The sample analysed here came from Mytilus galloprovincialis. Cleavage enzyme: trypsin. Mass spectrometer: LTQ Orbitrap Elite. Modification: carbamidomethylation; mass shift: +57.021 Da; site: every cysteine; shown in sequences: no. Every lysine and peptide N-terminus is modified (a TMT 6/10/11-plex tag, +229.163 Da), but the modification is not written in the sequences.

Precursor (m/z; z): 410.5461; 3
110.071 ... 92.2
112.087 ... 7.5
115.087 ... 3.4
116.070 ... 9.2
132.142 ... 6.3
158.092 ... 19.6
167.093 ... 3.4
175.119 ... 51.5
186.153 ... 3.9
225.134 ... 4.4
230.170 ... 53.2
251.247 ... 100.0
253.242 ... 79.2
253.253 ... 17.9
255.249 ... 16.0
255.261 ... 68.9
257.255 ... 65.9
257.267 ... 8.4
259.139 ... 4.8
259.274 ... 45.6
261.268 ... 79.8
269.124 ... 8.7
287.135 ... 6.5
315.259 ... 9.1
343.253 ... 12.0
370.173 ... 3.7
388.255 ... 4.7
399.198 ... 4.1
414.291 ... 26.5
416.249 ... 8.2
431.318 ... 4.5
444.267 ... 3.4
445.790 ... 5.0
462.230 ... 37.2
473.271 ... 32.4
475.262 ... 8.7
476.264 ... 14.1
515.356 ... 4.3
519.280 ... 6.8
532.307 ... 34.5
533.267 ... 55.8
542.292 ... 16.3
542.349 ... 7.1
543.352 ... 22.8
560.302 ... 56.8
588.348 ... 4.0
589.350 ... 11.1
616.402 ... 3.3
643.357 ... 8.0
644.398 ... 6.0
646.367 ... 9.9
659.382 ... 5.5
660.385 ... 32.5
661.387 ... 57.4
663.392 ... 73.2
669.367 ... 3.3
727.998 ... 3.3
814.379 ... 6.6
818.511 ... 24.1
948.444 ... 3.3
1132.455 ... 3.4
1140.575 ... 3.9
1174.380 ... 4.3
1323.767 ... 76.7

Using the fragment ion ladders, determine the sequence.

The precursor at m/z 410.5461, charge 3+, has a neutral mass of 1228.616 Da.

Starting from water plus a proton (19.018), the y series reads from the C-terminus:
y1 175.119: +156.101 = R
y? 462.230: +287.111 = a mass that would fit T + W
y? 533.267: +71.037 = A
y? 814.379: +281.112 = an unread stretch
Beyond the last y ion, up to the whole peptide (MH+): 415.24 = W with the terminal +229.16

Stepping through the b ions from the N-terminus, beginning from a proton (1.007):
b1 416.249: +415.242 = W with the terminal +229.16
b2 473.271: +57.022 = G
b3 560.302: +87.031 = S

Given the precursor mass, the b ion at 560.302 and the y ion at 533.267 break bonds that are 137.06 apart: H

These singly charged ions give only part of the sequence: WGSHA<gap 287.111>R.

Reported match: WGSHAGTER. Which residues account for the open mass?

GTE accounts for the 287.111 gap (calc. 287.112).
Total: 1228.615 Da calculated, 1228.616 Da from the precursor.

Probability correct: 0.99
Annotation: 110.07: imm H, 560.30: b3, 533.27: y5, 230.17: cleaved tag, 175.12: y1, 462.23: y4, 532.31: a3, 473.27: b2, 158.09: y1-NH3, 542.29: b3-H2O, 416.25: b1, 112.09: imm R-NH3, 814.38: y8, 287.14: y2-NH3, 388.26: a1, 370.17: y7-H2O(2+)